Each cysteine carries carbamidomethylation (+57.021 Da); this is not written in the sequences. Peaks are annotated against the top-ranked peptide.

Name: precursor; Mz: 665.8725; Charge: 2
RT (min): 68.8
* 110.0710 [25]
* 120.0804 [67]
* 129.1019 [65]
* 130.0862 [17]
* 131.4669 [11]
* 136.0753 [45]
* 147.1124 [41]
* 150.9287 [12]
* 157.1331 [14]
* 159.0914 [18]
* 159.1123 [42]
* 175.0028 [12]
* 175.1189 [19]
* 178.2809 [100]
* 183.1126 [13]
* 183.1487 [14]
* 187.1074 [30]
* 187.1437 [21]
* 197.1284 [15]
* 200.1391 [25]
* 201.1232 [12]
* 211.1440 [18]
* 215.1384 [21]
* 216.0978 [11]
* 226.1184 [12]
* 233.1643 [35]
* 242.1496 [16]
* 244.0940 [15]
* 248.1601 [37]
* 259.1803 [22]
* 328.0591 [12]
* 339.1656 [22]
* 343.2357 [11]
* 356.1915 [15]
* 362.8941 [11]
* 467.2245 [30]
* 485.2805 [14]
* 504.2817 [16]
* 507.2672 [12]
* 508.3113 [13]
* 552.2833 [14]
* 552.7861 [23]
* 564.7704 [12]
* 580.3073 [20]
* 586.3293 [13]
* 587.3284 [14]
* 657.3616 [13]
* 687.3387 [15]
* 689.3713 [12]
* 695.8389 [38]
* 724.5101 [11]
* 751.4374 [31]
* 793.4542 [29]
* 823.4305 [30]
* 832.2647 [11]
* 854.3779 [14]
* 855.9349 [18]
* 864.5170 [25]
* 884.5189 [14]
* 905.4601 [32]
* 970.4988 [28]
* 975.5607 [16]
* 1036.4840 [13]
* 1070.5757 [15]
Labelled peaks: 120.0804 = Imm-F, 129.1019 = y1-H2O, 130.0862 = y1-NH3, 147.1124 = y1, 248.1601 = y2, 339.1656 = b4, 343.2357 = y3-H2O, 356.1915 = internal GVAQ, 467.2245 = b5, 504.2817 = internal LKDF, 508.3113 = y4, 580.3073 = b6, 657.3616 = precursor-NH3(2+), 751.4374 = y6, 823.4305 = b8, 864.5170 = y7, 970.4988 = b9
Rank 1: (-17.03)-QGVAQLKDFITK
Reliability: very high
Precursor error: +0.9 ppm | Bonds covered: 7 of 11 | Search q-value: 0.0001 | Neutral mass: 1329.730 Da

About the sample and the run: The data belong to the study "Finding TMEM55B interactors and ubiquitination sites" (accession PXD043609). The sample is from Homo sapiens. Experimental condition: strain: U2OS; material: cells; genotype: overexpression of TMEM55B-GFP; extract: GFP immunoprecipitation, gel bands. Protease for the digest: trypsin. Fragmentation by HCD; spectra measured on Orbitrap Fusion Lumos.